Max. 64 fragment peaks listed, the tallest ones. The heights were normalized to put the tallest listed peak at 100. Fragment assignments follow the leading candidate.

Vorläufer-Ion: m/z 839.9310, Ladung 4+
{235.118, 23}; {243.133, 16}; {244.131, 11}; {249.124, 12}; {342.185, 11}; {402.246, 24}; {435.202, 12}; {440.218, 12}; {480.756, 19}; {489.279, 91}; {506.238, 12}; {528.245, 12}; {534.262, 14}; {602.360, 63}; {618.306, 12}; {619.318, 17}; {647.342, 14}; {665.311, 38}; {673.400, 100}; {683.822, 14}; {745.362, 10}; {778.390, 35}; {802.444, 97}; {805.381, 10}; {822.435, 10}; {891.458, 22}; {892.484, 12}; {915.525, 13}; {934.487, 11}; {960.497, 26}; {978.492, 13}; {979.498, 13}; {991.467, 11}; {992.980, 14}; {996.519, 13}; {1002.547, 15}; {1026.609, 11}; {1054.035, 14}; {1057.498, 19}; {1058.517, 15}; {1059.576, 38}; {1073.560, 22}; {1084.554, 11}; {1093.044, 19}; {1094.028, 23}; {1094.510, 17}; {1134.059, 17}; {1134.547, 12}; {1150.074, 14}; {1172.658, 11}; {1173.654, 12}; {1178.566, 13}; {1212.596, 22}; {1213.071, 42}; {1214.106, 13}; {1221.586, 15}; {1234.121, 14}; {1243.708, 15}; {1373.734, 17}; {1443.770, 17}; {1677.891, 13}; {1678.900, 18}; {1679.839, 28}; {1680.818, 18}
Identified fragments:
- internal-PH, 235.118
- internal-LE, 243.133
- b3, 342.185
- y3, 402.246
- b9-H2O(2+), 480.756
- y4, 489.279
- internal-PHAEA, 506.238
- b5, 528.245
- internal-PIADH, 534.262
- y5, 602.360
- internal-PHAEAL, 619.318
- b6, 665.311
- y6, 673.400
- b12(2+), 683.822
- b7, 778.390
- y7, 802.444
- b8, 891.458
- y8, 915.525
- y18(2+), 960.497
- b9, 978.492
- b9 13C, 979.498
- b18(2+), 992.980
- y9, 1002.547
- b19(2+), 1057.498
- y10, 1059.576
- b10-H2O, 1073.560
- b20(2+), 1093.044
- y11, 1172.658
- y11 13C, 1173.654
- b23-H2O(2+), 1212.596
- b23(2+), 1221.586
- y12, 1243.708
- y14, 1443.770
- y16, 1677.891
- y16 13C, 1678.900
- b15, 1679.839
Best hit: MPIADHILSIC[+57.0215]DALEPHAEALGSLEALSNIR 0.99
PTMs: carbamidomethylation on C11 | Formula: C145H238N40O47S2 | Precursor error: +1.3 ppm | Backbone bonds with an ion: 21 of 30 | Protein match: Putative glutamate--cysteine ligase 2 (Rmet_3485, Q1LHL9) | Species: Cupriavidus metallidurans | Precursor neutral mass: 3355.695 Da

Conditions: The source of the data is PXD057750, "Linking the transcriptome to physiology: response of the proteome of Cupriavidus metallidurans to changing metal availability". Sample species: Cupriavidus metallidurans CH34. Sample details: medium: Tris-buffered mineral salt medium with sodium gluconate. The digesting enzyme was trypsin. Acquired on Orbitrap Exploris 480 with HCD.